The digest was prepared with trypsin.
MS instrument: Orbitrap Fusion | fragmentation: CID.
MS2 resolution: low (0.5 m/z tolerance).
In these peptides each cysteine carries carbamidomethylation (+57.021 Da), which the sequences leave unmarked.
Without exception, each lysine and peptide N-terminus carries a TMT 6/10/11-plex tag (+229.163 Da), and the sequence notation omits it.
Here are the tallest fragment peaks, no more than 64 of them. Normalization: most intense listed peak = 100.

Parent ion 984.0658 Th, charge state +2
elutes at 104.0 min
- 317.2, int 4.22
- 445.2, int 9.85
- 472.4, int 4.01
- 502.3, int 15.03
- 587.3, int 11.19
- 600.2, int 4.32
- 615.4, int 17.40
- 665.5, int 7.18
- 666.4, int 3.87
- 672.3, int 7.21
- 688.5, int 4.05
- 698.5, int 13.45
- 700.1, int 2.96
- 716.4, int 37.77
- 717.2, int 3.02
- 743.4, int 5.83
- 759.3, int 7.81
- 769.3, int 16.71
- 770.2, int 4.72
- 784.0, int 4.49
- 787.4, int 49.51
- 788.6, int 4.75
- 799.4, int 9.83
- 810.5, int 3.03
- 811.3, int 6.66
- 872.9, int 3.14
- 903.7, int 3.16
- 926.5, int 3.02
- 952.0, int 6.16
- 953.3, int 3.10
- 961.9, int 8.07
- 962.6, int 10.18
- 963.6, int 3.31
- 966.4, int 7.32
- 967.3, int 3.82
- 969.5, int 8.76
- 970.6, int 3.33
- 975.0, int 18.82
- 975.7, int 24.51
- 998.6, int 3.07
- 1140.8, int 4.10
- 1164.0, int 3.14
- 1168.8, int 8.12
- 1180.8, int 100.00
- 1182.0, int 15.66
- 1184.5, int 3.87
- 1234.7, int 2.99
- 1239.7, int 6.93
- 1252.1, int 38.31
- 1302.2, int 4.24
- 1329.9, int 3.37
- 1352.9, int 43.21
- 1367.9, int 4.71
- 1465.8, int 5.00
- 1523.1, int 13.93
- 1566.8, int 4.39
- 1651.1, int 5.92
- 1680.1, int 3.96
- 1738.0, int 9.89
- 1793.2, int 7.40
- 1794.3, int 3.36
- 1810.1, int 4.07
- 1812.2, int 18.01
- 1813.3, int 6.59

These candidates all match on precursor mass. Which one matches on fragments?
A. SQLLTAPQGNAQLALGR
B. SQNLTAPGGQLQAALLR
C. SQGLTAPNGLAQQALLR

Selected: C, SQGLTAPNGLAQQALLR.

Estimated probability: 0.99
Fragment assignments:
| m/z | ion |
|---|---|
| 472.4 | y4 |
| 799.4 | y7 |
| 969.5 | y9 |
| 1180.8 | y11 |
| 1252.1 | y12 |
| 1352.9 | y13 |
| 1465.8 | y14 |
| 1523.1 | y15 |
| 1651.1 | y16 |
| 317.2 | b1 |
| 445.2 | b2 |
| 502.3 | b3 |
| 615.4 | b4 |
| 716.4 | b5 |
| 787.4 | b6 |
| 998.6 | b8 |
| 1168.8 | b10 |
| 1239.7 | b11 |
| 1367.9 | b12 |
| 1566.8 | b14 |
| 1680.1 | b15 |
| 1793.2 | b16 |
| 1234.7 | y12-NH3 |
| 698.5 | b5-H2O |
| 769.3 | b6-H2O |
| 587.3 | a4 |
| 688.5 | a5 |
| 1140.8 | a10 |
| 975.0 | precursor-H2O++ |
| 717.2 | b5 M+1 |
| 770.2 | b6-H2O M+1 |
| 1182.0 | y11 M+1 |
| 1794.3 | b16 M+1 |